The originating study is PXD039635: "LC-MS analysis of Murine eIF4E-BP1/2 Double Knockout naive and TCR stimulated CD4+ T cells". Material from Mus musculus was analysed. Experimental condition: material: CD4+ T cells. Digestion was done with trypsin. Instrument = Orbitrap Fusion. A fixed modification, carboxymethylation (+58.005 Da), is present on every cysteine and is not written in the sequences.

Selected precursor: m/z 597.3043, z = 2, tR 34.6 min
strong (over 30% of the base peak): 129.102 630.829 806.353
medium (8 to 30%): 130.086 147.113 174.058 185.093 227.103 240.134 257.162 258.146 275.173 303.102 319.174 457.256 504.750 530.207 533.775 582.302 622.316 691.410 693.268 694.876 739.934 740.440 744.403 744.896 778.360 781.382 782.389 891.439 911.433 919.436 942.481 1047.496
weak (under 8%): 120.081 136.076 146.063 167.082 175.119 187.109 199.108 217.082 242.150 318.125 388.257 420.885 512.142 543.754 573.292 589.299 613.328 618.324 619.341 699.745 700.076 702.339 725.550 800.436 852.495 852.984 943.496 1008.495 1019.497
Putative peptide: RCPDYIIQK
ID confidence: very strong, 99%
PTMs: only the fixed ones | Calculated mass: 1192.5910 Da | Intensity explained: 40%
Interpreted peaks: 129.102: y1-H2O | 130.086: y1-NH3 | 136.076: Y immonium | 147.113: y1 | 257.162: y2-H2O | 258.146: y2-NH3 | 275.173: y2 | 318.125: b2 | 388.257: y3 | 530.207: b4 | 693.268: b5 | 778.360: a6 | 806.353: b6 | 891.439: a7 | 919.436: b7 | 1019.497: y8-H2O | 1047.496: b8